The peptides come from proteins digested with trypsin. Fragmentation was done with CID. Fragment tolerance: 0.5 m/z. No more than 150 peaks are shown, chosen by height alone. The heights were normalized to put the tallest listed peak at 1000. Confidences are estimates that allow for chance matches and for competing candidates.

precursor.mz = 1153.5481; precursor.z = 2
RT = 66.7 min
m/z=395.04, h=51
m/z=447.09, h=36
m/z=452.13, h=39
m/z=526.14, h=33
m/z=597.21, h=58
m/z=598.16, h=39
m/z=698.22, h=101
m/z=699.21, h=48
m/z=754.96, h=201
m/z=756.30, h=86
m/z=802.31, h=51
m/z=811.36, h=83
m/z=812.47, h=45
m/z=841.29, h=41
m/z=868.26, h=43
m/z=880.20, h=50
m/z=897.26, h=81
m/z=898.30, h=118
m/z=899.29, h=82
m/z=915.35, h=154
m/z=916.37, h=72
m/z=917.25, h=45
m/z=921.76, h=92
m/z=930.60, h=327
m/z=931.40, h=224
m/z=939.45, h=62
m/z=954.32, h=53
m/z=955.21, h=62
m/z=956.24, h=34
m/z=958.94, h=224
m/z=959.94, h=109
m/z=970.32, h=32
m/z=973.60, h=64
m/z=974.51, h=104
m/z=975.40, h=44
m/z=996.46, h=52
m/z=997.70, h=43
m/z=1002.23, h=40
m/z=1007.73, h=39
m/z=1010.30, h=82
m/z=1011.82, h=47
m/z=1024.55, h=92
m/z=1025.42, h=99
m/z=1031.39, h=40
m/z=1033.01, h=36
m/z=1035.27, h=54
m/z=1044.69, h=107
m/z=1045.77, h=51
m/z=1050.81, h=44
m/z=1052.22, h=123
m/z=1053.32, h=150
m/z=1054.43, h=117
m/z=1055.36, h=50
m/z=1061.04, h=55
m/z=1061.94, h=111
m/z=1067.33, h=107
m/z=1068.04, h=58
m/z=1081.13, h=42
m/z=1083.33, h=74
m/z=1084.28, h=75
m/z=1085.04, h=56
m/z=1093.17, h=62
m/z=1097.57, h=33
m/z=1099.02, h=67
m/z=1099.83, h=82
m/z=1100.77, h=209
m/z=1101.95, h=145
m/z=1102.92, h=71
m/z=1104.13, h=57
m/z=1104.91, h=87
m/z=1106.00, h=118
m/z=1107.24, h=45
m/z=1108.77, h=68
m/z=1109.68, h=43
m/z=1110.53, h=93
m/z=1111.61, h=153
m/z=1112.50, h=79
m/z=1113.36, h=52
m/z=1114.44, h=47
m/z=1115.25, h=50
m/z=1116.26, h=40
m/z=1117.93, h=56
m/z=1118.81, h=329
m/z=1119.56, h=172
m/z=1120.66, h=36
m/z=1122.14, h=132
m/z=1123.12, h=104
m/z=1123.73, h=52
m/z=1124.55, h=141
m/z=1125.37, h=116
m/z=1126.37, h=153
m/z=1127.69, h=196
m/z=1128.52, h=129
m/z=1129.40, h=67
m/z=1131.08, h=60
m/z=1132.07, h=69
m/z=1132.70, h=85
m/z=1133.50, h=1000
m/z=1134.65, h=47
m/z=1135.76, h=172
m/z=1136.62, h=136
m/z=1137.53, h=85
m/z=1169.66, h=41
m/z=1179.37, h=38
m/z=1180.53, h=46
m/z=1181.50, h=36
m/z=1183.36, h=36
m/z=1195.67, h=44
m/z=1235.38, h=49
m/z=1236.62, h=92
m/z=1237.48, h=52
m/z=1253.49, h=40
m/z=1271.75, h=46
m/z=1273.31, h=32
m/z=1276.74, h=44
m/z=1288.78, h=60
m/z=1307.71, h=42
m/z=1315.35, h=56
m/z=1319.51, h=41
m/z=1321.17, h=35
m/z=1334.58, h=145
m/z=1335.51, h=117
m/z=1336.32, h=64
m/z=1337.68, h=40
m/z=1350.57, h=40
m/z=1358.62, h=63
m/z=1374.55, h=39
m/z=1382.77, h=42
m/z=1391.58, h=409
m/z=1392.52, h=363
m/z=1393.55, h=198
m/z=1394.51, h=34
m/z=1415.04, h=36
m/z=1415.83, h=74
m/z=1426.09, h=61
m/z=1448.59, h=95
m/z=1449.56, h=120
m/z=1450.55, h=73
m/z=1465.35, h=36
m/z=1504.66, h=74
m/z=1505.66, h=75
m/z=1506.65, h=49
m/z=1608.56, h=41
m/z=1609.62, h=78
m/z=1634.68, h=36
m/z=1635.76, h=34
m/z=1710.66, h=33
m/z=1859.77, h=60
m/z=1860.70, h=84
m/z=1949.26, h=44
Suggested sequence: [Carbamidomethyl]-SNTSPEELGPLANQLTSDYGR (50%); alternatively anything else (50%)
Measured neutral mass: 2305.082 Da
What each peak is: 395.04 is y3+ | 597.21 is y5+ | 698.22 is y6+ | 811.36 is y7+ | 939.45 is y8+ | 1053.32 is y9+ | 1124.55 is y10+ | 1334.58 is y12+ | 1391.58 is y13+ | 1504.66 is y14+ | 1859.77 is y17+ | 930.60 is y17++ | 1024.55 is y19++ | 447.09 is b4+ | 802.31 is b7+ | 915.35 is b8+ | 1253.49 is b12+ | 1374.55 is y13-NH3+ | 526.14 is b5-H2O+ | 897.26 is b8-H2O+ | 898.30 is b8-NH3+ | 954.32 is b9-H2O+ | 1350.57 is b13-NH3+ | 699.21 is y6+ iso1 | 812.47 is y7+ iso1 | 899.29 is b8-NH3+ iso1 | 916.37 is b8+ iso1 | 1054.43 is y9+ iso1 | 1125.37 is y10+ iso1 | 1335.51 is y12+ iso1 | 1392.52 is y13+ iso1 | 1505.66 is y14+ iso1 | 1860.70 is y17+ iso1